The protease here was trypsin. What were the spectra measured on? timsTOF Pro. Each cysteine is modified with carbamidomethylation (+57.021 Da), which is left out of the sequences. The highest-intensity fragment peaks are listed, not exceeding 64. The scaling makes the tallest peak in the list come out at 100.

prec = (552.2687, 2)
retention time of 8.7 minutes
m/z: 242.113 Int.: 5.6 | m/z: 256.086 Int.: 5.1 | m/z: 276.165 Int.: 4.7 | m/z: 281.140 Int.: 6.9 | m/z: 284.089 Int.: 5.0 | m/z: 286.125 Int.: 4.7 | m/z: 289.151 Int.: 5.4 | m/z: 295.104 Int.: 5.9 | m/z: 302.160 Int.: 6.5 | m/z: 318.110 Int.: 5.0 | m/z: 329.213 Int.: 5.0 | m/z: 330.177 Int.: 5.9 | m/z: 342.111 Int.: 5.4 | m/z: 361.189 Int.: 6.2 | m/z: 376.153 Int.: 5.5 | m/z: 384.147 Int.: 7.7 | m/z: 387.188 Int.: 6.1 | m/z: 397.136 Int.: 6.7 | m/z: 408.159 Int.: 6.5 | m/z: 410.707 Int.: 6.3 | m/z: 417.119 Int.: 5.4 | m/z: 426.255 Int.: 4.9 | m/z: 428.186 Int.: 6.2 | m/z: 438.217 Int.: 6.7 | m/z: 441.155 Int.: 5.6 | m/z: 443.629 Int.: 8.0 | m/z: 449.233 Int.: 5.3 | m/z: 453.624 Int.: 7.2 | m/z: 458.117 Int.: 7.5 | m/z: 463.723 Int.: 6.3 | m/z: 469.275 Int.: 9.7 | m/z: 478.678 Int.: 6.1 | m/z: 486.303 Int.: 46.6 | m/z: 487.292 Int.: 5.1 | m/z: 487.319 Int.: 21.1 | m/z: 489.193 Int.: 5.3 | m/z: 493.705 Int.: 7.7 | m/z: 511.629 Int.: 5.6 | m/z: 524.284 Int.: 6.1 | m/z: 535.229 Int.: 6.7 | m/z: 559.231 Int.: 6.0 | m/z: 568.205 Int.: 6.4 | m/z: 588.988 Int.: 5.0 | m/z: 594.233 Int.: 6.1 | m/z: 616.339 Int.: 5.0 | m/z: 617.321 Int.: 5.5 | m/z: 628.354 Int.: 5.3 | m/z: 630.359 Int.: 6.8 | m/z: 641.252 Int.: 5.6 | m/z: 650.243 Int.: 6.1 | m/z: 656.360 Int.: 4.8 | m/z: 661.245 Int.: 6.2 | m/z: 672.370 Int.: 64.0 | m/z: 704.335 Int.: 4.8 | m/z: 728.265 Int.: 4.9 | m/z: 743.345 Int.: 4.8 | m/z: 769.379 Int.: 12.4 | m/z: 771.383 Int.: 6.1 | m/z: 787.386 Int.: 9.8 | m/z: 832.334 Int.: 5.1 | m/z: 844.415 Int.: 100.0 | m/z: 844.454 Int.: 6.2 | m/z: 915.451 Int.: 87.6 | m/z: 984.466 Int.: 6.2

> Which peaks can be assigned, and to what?
y2 (276.165), y4 (486.303), y6 (672.370), y7 (787.386), y8 (844.415), y9 (915.451), b6 (489.193), y4-NH3 (469.275), y7-H2O (769.379), y10-H2O (984.466), b3-H2O (242.113)

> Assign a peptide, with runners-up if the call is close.
TSAGDGEPITR (confidence 0.99)

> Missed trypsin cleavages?
No, none.

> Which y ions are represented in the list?
y2, y4, y6, y7, y8 and y9.